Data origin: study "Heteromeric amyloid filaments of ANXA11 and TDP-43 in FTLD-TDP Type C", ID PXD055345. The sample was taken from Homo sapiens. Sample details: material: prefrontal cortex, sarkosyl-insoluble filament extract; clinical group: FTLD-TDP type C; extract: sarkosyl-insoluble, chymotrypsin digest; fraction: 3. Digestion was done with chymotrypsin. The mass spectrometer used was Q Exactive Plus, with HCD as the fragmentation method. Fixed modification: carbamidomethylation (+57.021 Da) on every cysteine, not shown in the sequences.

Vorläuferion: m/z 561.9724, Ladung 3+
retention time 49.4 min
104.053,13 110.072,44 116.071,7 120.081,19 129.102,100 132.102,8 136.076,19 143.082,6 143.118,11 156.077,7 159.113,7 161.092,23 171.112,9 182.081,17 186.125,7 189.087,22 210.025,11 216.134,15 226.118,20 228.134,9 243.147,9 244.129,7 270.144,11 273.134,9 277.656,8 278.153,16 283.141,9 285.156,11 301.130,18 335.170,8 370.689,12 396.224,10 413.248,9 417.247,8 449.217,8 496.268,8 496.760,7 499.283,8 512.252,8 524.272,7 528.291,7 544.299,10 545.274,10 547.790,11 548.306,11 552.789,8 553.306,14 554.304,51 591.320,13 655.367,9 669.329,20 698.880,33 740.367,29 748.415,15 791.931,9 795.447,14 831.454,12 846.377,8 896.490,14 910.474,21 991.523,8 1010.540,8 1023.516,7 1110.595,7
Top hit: TSVSKASLGLADHREL (99%)
Molecular formula: C71H122N22O25
Error: +0.1 ppm
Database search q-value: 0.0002
Protein's organism: Homo sapiens
Order not fixed by the main ion series: S7-L8, R14-E15
Fragment assignments: 554.304 (y4), 110.072 (Imm-H), 698.880 (y13 2+), 740.367 (y6), 161.092 (a2), 189.087 (b2), 910.474 (y8), 669.329 (y5), 748.415 (y14 2+), 216.134 (internal-SK), 591.320 (y11 2+), 831.454 (b9), 370.689 (y6 2+), 270.144 (b3-H2O), 143.118 (internal-LG-CO), 171.112 (internal-LG), 655.367 (y12 2+), 791.931 (y15 2+), 499.283 (b11-H2O 2+), 132.102 (y1), 417.247 (y3), 335.170 (y5 2+), 277.656 (y4 2+), 1110.595 (y10), 528.291 (y15 3+)